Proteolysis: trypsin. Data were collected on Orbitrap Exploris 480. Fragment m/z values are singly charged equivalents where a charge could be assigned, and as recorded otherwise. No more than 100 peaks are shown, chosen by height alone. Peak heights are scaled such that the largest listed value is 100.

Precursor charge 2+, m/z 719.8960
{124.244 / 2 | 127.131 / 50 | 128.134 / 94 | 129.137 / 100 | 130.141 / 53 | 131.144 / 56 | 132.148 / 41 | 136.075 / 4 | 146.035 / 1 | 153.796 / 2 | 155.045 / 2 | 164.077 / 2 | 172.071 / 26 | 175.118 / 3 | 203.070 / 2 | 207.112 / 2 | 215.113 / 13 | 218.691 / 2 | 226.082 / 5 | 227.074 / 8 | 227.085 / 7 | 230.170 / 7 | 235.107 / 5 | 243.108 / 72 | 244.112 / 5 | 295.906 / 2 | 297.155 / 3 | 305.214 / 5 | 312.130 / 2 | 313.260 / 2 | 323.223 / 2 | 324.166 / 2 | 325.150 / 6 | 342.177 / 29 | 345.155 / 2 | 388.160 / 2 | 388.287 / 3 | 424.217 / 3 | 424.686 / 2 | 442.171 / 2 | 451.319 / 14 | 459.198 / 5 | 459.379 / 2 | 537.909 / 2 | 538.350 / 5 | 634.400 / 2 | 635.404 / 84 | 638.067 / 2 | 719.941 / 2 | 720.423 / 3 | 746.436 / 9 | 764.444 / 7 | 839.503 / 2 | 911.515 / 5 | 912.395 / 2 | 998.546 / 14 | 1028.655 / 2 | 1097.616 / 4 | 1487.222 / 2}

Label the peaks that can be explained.
y1 451.319, y2 538.350, y3 635.404, y4 764.444, y5 911.515, y6 998.546, y7 1097.616, b2 172.071, b3 243.108, b4 342.177, y4-H2O 746.436, b2-NH3 155.045, b3-NH3 226.082, b4-H2O 324.166, b4-NH3 325.150, b5-NH3 424.217, a3 215.113, SF-CO internal 207.112, SF internal 235.107, cleaved tag 305.214, reporter 127.131, reporter 128.134, reporter 129.137, reporter 130.141, reporter 131.144, reporter 132.148, b3+i 244.112

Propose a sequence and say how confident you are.
NGAVVSFEPSK(+304.21)
Estimated confidence: confident, 99%